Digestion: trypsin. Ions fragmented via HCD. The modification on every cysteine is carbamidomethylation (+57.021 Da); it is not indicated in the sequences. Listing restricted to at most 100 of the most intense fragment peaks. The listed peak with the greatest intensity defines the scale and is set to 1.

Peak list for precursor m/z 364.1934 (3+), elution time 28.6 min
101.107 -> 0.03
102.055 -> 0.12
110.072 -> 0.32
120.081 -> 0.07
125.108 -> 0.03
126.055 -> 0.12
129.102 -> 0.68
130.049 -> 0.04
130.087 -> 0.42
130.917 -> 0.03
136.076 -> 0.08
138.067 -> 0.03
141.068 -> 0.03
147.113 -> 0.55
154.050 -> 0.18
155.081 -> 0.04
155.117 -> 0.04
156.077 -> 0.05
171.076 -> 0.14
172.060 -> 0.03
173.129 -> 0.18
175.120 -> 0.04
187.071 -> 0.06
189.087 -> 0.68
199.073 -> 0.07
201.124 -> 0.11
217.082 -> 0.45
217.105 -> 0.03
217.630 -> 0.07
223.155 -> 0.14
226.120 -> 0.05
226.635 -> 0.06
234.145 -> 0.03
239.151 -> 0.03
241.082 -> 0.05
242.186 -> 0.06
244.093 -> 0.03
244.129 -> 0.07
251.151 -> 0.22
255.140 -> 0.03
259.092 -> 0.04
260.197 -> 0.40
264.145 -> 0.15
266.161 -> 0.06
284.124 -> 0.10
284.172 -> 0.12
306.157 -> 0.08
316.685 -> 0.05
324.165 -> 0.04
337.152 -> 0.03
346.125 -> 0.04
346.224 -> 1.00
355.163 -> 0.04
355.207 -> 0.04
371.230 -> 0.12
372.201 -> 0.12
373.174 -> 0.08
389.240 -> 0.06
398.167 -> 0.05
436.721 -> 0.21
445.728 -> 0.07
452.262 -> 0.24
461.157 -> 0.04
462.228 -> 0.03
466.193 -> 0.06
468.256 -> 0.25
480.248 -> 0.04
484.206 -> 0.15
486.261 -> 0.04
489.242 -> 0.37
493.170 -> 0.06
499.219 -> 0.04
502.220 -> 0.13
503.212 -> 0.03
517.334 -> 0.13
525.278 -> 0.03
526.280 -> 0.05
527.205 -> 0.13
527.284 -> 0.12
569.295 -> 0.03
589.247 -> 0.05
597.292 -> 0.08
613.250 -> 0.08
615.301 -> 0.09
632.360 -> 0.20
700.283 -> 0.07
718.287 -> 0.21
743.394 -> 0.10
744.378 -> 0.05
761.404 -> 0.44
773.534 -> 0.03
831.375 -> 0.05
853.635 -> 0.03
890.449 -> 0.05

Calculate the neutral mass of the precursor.
1089.558 Da, the result of (m/z minus 1.00728) times 3.

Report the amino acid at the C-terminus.
Lysine [K].

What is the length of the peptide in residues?
The peptide has 9 residues.

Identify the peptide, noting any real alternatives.
1. LSEEDKEIK (very strong)

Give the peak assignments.
imm. K (101.107), imm. E (102.055), y1-H2O (129.102), y1-NH3 (130.087), y1 (147.113), a2 (173.129), b2 (201.124), y2-H2O (242.186), y2 (260.197), y5²⁺ (316.685), internal SEE (346.125), internal EDK-H2O (355.163), y3-H2O (371.230), y6-H2O²⁺ (372.201), internal EDK (373.174), y3 (389.240), y7-H2O²⁺ (436.721), y7²⁺ (445.728), y8²⁺ (489.242), y4 (517.334), y5 (632.360), y6-H2O (743.394), y6-NH3 (744.378), y6 (761.404), b7 (831.375), y7 (890.449)

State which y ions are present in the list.
y1, y2, y3, y4, y5, y6, y7 and y8.

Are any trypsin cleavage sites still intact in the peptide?
Cleavage did not occur after K6; the total is 1.

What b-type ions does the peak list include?
b2 and b7.